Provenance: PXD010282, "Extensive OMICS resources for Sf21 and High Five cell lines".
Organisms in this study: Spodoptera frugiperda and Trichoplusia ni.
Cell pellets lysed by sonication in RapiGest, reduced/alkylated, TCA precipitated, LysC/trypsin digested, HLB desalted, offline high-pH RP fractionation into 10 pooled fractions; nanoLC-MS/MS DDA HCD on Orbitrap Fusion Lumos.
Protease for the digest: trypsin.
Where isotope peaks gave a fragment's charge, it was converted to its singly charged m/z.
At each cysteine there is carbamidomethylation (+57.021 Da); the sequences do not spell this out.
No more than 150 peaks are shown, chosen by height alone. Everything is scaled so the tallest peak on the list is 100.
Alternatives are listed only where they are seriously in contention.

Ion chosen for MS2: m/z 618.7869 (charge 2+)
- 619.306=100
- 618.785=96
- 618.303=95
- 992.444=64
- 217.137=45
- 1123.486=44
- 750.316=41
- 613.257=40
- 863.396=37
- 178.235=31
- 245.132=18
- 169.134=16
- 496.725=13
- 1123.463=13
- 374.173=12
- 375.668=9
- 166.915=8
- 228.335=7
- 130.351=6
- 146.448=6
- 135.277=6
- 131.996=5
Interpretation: LMELHGEGGSGK with a sodium ion in place of a proton (+21.982 Da); the site is not settled (tentative)
Ions assigned:
- a2, 217.14
- b2, 245.13
- b3, 374.17
- y10++, 496.73
- y7, 613.26
- p++, 618.79
- y8, 750.32
- y9, 863.40
- y10, 992.44
- y11, 1123.49